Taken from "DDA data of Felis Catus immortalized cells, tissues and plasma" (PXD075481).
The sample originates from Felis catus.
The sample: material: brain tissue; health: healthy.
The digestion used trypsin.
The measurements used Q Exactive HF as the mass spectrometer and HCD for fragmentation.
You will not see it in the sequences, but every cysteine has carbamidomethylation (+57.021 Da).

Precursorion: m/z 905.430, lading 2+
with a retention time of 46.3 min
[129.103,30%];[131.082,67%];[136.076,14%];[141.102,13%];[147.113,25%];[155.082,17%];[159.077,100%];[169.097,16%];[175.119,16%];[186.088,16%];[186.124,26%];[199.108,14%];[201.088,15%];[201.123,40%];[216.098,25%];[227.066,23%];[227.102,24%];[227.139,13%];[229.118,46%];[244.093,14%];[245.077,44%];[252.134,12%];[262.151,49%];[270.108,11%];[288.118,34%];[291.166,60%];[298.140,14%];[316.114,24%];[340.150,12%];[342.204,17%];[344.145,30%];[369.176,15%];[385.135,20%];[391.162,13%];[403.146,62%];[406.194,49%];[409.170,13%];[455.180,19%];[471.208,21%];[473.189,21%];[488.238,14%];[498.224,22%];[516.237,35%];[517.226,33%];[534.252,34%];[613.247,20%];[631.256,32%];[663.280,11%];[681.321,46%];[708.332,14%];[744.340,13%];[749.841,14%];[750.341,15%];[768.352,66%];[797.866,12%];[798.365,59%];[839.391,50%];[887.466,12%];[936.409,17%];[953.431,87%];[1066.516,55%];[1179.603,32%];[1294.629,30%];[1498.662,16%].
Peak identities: 147.11 = y1, 291.17 = y3, 406.19 = y4, 534.25 = y5, 681.32 = y6, 768.35 = y7, 839.39 = y8, 953.43 = y9, 1066.52 = y10, 1179.60 = y11, 1294.63 = y12, 159.08 = b2, 288.12 = b3, 403.15 = b4, 631.26 = b6, 744.34 = b7, 129.10 = y1-H2O, 517.23 = y5-NH3, 750.34 = y7-H2O, 936.41 = y9-NH3, 270.11 = b3-H2O, 385.14 = b4-H2O, 498.22 = b5-H2O, 613.25 = b6-H2O, 131.08 = a2, 186.09 = internal NA, 201.09 = internal AE, 201.12 = internal DL-CO, 216.10 = internal QD-CO, 227.07 = internal ED-H2O, 229.12 = internal DL, 244.09 = internal QD, 245.08 = internal ED, 316.11 = internal AED, 342.20 = internal LDL, 344.15 = internal DLD, 391.16 = internal FQD, 473.19 = internal EDLD
Leading candidate: SAEDLDLLNASFQDGSK (secure, 99%)
Calculated mass: 1808.8428 Da; Share of listed intensity explained: 73%; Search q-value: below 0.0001; From protein: phosphoinositide 5-phosphatase (SYNJ1, A0ABI7XMD3); Residues: 820-836; Stretches of unproven order: S1-A2, G15-S16